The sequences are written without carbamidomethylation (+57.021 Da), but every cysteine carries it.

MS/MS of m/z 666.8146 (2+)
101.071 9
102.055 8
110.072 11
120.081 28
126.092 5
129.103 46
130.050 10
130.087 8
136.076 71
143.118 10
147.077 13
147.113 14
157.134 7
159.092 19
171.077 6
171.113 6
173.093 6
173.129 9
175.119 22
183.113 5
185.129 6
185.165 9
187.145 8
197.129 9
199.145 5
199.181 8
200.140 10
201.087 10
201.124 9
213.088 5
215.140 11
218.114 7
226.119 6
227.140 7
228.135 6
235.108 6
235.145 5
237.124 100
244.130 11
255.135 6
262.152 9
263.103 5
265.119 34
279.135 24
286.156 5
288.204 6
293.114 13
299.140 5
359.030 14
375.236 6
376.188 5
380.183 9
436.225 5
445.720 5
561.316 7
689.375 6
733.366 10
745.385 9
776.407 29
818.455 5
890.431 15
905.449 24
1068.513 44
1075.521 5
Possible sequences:
- TYYESQWLSR | 99%
Mods: none; Chemical formula: C61H85N15O19; Backbone bonds with an ion: 8 of 9; Measured neutral mass: 1331.615 Da
Ions assigned:
  175.119 y1
  262.152 y2
  375.236 y3
  561.316 y4
  689.375 y5
  776.407 y6
  905.449 y7
  1068.513 y8
  265.119 b2
  237.124 a2
  173.129 int LS-CO
  183.113 int LS-H2O
  201.124 int LS
  293.114 int YE
  101.071 immonium Q
  102.055 immonium E
  136.076 immonium Y
  159.092 immonium W

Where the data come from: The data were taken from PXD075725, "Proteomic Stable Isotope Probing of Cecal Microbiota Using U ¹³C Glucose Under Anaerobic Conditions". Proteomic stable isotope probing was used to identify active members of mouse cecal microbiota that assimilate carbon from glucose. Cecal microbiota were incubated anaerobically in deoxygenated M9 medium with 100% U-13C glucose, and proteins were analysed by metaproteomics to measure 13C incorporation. Conditions of this sample: organism: mouse cecal microbiota; treatment: 100% U-13C glucose labelling; medium: deoxygenated M9 medium with 0.3 g/L sodium thioglycolate; setting: anaerobic incubation. Protease for the digest: trypsin. MS2 spectra: HCD, acquired on Orbitrap Fusion Lumos.